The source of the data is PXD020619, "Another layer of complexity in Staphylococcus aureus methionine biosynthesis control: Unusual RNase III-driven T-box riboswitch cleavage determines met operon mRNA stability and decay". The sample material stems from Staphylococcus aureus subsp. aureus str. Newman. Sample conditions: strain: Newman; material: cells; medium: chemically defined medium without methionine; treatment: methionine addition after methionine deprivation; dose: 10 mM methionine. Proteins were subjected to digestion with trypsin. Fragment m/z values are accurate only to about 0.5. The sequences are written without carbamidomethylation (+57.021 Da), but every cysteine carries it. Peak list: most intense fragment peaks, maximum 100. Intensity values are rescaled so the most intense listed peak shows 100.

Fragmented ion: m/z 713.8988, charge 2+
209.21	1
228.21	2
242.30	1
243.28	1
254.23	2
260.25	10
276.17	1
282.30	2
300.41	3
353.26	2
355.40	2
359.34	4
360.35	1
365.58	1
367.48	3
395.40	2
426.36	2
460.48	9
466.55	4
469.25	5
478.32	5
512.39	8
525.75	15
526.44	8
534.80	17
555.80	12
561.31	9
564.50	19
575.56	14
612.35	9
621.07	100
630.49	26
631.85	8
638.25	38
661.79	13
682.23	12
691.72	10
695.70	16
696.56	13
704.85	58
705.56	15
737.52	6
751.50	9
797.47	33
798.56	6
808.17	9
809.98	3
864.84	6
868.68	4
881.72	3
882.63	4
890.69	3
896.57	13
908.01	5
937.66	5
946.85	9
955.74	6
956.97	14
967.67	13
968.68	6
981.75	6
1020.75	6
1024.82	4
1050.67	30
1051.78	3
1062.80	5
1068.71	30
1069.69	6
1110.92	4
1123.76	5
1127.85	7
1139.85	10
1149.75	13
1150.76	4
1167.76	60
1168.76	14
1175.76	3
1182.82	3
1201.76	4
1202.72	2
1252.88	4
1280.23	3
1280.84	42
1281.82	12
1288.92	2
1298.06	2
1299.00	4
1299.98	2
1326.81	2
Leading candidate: GEIPREDVATVLK
Confidence: tentative, 50%
Alternative assignments: GEIPREDVATVIK, tentative, 50%
Leucine and isoleucine cannot be told apart here.
Precursor neutral mass: 1425.783 Da
Peaks accounted for (top candidate): y2-18 (242.30), y2-17 (243.28), y2 (260.25), b3-18 (282.30), b3 (300.41), y3 (359.34), y3 M+1 (360.35), y4 (460.48), y10^2+ (564.50), y11^2+ (621.07), y6 (630.49), precursor-18^2+ (704.85), b7 (797.47), b7 M+1 (798.56), a8 (868.68), b8 (896.57), b9 (967.67), b9 M+1 (968.68), b10-18 (1050.67), b10-18 M+1 (1051.78), b10 (1068.71), b10 M+1 (1069.69), y10 (1127.85), b11-18 (1149.75), b11 (1167.76), b11 M+1 (1168.76), a12 (1252.88), b12 (1280.84), b12 M+1 (1281.82)